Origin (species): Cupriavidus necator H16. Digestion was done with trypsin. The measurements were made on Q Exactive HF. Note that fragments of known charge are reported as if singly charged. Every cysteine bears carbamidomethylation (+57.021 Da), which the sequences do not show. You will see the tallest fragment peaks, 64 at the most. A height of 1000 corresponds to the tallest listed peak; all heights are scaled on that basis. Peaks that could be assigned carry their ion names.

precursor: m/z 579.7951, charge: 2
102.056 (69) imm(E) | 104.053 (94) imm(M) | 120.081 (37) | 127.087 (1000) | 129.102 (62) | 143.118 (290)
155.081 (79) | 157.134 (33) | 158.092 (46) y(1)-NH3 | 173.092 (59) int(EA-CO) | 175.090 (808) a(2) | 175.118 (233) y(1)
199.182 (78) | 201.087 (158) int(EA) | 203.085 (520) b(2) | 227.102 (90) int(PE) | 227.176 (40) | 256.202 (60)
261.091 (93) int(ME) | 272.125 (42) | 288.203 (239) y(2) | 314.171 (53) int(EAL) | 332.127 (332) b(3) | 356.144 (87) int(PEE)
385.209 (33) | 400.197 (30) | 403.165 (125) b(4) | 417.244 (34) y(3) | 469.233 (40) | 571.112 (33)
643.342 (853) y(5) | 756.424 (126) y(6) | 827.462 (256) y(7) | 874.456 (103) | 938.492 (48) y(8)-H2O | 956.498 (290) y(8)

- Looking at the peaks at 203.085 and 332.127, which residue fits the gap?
  The observed gap, 129.042, agrees with the residue mass of glutamate (E), 129.043.

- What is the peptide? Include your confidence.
  * AMEALPEELR, 0.99

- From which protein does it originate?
  RNA polymerase sigma factor (rpoE1, Q0K8M5), residues 136 to 145.

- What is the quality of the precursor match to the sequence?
  Computed m/z 579.7948, giving +0.5 ppm error.

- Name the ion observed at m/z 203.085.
  The ion b(2) accounts for m/z 203.085: the first 2 residues (AM), charge 1+.